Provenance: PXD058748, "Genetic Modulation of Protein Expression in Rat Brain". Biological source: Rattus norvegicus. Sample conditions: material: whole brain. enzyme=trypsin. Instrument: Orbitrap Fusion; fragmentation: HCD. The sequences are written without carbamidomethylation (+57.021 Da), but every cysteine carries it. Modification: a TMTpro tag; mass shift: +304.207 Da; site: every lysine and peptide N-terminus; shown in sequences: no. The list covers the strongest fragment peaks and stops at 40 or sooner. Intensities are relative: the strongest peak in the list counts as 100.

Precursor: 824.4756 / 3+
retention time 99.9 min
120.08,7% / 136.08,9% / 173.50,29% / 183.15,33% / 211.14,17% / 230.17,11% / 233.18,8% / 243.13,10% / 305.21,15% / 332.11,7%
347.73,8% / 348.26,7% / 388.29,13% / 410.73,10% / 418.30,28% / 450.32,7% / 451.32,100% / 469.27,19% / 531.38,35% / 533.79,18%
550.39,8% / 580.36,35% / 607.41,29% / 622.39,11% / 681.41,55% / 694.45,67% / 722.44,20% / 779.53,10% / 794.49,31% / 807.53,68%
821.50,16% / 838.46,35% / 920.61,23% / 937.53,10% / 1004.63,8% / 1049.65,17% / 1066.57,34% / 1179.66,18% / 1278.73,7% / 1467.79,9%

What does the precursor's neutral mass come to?
2470.405 Da, the result of (m/z minus 1.00728) times 3.

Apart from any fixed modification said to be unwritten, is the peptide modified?
None to report.

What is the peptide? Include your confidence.
* LLYLLESTDDPIITEK (99%)

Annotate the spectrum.
136.08	Imm-Y
183.15	internal PI-CO
211.14	internal PI
243.13	internal LE
305.21	intact tag
332.11	internal TDD
418.30	b1
451.32	y1
531.38	b2
580.36	y2
681.41	y3
694.45	b3
779.53	a4
794.49	y4
807.53	b4
920.61	b5
1004.63	y6
1049.65	b6
1467.79	b10